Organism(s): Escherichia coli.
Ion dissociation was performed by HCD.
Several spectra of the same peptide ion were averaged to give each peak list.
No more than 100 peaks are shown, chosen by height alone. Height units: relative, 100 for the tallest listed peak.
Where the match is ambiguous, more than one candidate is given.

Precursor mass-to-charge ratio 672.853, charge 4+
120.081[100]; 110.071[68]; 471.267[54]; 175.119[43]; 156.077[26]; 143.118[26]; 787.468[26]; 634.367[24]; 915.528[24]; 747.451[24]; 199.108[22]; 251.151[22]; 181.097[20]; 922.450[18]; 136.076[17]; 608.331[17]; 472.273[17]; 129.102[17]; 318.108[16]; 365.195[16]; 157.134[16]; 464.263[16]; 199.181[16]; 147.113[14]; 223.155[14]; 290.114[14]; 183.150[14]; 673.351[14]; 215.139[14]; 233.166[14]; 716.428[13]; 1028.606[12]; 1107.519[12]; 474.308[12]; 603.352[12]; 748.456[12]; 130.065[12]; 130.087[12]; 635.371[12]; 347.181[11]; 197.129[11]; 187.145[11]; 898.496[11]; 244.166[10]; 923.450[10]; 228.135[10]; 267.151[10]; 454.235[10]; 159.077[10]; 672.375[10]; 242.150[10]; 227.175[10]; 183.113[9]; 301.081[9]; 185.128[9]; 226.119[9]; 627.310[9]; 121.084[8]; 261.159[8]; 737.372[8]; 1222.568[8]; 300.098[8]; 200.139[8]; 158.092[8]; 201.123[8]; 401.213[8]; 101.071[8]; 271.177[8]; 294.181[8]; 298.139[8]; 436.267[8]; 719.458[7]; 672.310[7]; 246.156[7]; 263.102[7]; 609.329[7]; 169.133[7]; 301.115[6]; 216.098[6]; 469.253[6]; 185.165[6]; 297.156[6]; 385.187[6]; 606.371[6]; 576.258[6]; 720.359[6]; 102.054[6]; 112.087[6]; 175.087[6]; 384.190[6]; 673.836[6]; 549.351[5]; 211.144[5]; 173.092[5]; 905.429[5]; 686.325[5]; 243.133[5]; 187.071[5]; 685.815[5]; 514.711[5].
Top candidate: HLNVLGLPTILFFDGQ(deam)GQEHPQAR
Estimated confidence: good
Competing matches: nothing close
Chemical formula: C122H186N34O35; Monoisotopic mass: 2687.3820 Da; Matched intensity: 45%; Organism: Escherichia coli
Peak labels:
mz,ion
120.081,immonium F
110.071,immonium H
471.267,y4
175.119,y1
634.367,b6
747.451,b7
251.151,b2
922.450,y8
608.331,y5
472.273,y4 M+1
365.195,b3
464.263,b4
223.155,a2
748.456,b7 M+1
635.371,b6 M+1
347.181,b3-H2O
923.450,y8 M+1
454.235,y4-NH3
121.084,immonium F M+1
737.372,y6
158.092,y1-NH3
101.071,immonium Q
436.267,a4
719.458,a7
246.156,y2
609.329,y5 M+1
297.156,PQA internal
606.371,a6
102.054,immonium E
112.087,immonium R-NH3
905.429,y8-NH3
686.325,y12++ M+1
685.815,y12++